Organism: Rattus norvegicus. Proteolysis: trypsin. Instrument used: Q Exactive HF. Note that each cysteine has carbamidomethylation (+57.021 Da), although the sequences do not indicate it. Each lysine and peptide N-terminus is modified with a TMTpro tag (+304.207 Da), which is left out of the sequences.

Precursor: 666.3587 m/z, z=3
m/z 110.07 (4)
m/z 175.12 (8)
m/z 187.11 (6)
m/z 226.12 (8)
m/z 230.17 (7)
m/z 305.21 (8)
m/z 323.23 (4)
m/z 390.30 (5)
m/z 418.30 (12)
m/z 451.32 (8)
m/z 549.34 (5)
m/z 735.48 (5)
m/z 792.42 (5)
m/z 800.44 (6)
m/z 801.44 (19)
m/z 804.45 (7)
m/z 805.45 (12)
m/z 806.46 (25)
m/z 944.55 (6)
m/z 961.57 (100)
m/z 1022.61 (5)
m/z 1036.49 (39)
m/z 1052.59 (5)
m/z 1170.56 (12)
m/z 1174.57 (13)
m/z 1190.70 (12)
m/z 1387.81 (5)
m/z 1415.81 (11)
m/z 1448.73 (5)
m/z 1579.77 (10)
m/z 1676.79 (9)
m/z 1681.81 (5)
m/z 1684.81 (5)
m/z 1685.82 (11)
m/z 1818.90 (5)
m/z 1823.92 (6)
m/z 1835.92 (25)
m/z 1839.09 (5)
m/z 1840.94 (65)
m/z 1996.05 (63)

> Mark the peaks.
y1 +R at 175.12, y3 +KQ at 735.48, y5 +PE at 961.57, y9 at 1448.73, y10 +M at 1579.77, b1 +I at 418.30, b2 +M at 549.34, b4 +NE at 792.42, b6 +ED at 1036.49, y5-17 at 944.55, a1 at 390.30, cleaved tag at 305.21

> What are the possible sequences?
- IMNEEDPEKQR	99%

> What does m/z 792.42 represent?
The identity of the m/z 792.42 peak is b4: the first 4 residues (IMNE), charge 1+.

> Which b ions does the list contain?
b1, b2, b4 and b6.